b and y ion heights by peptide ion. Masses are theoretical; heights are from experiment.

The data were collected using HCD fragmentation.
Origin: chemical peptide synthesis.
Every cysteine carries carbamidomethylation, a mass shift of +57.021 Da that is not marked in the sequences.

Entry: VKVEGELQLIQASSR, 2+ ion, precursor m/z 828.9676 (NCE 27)
175.119 13 y1
228.171 74 b2
262.151 12 y2
327.239 38 b3
349.183 24 y3
420.220 33 y4
456.282 33 b4
513.303 5 b5
548.279 65 y5
642.346 27 b6
661.363 65 y6
715.386 22 y13(2+)
755.430 39 b7
774.447 59 y7
779.433 77 y14(2+)
883.488 27 b8
902.505 79 y8
996.572 28 b9
1015.589 67 y9
1109.656 31 b10
1144.632 22 y10
1201.654 100 y11
1237.715 13 b11
1308.752 10 b12
1330.696 99 y12
1429.765 96 y13

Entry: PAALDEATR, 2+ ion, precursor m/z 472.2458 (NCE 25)
169.097 58 b2
175.119 3 y1
240.134 39 b3
276.167 2 y2
347.204 7 y3
352.682 1 y6(2+)
353.218 11 b4
388.201 1 y7(2+)
423.719 1 y8(2+)
468.245 11 b5
476.246 21 y4
591.273 44 y5
597.288 1 b6
668.325 1 b7
704.357 36 y6
769.373 1 b8
775.394 100 y7
846.432 57 y8

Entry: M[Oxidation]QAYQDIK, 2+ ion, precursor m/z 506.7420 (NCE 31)
147.113 51 y1
260.197 100 y2
276.101 46 b2
333.676 2 y5(2+)
347.138 38 b3
375.224 27 y3
503.282 20 y4
510.202 8 b4
638.260 2 b5
666.346 68 y5
737.383 92 y6
753.287 10 b6
865.441 10 y7

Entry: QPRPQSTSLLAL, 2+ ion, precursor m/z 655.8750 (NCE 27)
132.102 21 y1
203.139 44 y2
316.223 12 y3
382.220 5 b3
398.209 3 b7(2+)
441.725 24 b8(2+)
498.267 82 b9(2+)
554.809 80 b10(2+)
590.328 55 b11(2+)
607.331 4 b5
795.411 7 b7
882.443 28 b8
995.527 100 b9
1108.611 55 b10
1179.648 15 b11

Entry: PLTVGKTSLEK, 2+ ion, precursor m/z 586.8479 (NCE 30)
147.113 68 y1
211.144 93 b2
312.192 29 b3
481.779 43 y9(2+)
538.322 27 y10(2+)
577.319 19 y5
762.436 49 y7
861.504 30 y8
962.552 100 y9
1075.636 16 y10

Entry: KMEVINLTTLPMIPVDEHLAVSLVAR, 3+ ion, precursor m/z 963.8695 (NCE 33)
175.119 12 y1
246.156 5 y2
260.143 4 b2
345.224 4 y3
389.185 8 b3
458.309 4 y4
465.260 1 b8(2+)
483.298 7 y9(2+)
488.254 12 b4
545.341 19 y5
547.819 3 y10(2+)
572.326 1 b10(2+)
601.338 16 b5
620.852 3 b11(2+)
644.409 17 y6
654.867 4 y12(2+)
703.394 56 y13(2+)
715.446 50 y7
759.936 6 y14(2+)
828.530 37 y8
873.982 8 y16(2+)
929.512 7 b8
930.524 4 y17(2+)
965.589 24 y9
1030.560 13 b9
1031.572 6 y19(2+)
1094.632 22 y10
1143.644 23 b10
1209.659 16 y11
1240.697 1 b11
1308.727 7 y12
1371.737 6 b12
1405.780 100 y13
1484.822 4 b13
1518.864 5 y14
1649.904 2 y15
1746.957 17 y16
1860.041 1 y17

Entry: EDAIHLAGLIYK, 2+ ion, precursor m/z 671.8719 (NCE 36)
147.113 65 y1
245.077 47 b2
310.176 100 y2
316.114 55 b3
423.260 17 y3
429.198 3 b4
457.777 37 y8(2+)
536.344 3 y4
566.257 52 b5
593.366 16 y5
664.403 49 y6
679.341 38 b6
750.378 22 b7
777.487 43 y7
807.400 54 b8
914.546 43 y8
920.484 56 b9
1033.568 15 b10
1098.667 2 y10

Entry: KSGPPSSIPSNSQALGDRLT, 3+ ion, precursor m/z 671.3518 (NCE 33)
120.066 7 y1
137.081 1 b3(2+)
216.134 4 b2
233.150 2 y2
273.156 1 b3
321.166 1 b7(2+)
337.695 3 y6(2+)
370.208 2 b4
377.708 1 b8(2+)
389.251 18 y3
437.243 1 y8(2+)
467.261 1 b5
469.751 1 b10(2+)
504.278 10 y4
526.772 2 b11(2+)
554.293 5 b6
561.299 100 y5
570.288 12 b12(2+)
629.823 19 y12(2+)
634.318 2 b13(2+)
641.325 21 b7
669.836 8 b14(2+)
674.383 70 y6
686.365 1 y13(2+)
745.420 70 y7
754.409 79 b8
870.450 1 y17(2+)
873.479 13 y8
890.453 3 b18(2+)
938.494 7 b10
942.477 1 y19(2+)
946.995 1 b19(2+)
960.511 8 y9
1052.537 5 b11
1074.554 3 y10
1139.569 4 b12
1161.586 4 y11
1258.639 5 y12
1338.665 1 b14

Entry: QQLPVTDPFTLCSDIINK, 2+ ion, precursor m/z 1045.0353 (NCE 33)
147.113 4 y1
257.124 100 b2
261.156 33 y2
370.208 67 b3
374.240 19 y3
467.261 2 b4
487.324 12 y4
532.276 1 y9(2+)
566.330 2 b5
602.351 6 y5
654.337 6 y11(2+)
667.377 2 b6
689.383 14 y6
782.404 3 b7
849.413 23 y7
860.435 12 y15(2+)
916.977 5 y16(2+)
962.498 12 y8
1063.545 12 y9
1210.614 4 y10
1307.666 70 y11
1422.693 11 y12
1523.741 12 y13
1622.809 2 y14
1719.862 18 y15
1832.946 1 y16

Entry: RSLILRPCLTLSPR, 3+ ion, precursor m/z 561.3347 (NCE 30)
175.119 56 y1
272.172 15 y2
359.204 13 y3
370.250 50 b6(2+)
470.309 27 b4
472.255 26 y8(2+)
550.306 9 y9(2+)
555.334 55 b9(2+)
573.336 30 y5
583.393 15 b5
605.858 15 b10(2+)
606.848 20 y10(2+)
662.400 33 b11(2+)
663.390 23 y11(2+)
686.420 13 y6
705.916 100 b12(2+)
719.932 19 y12(2+)
754.443 8 b13(2+)
763.448 90 y13(2+)
943.503 50 y8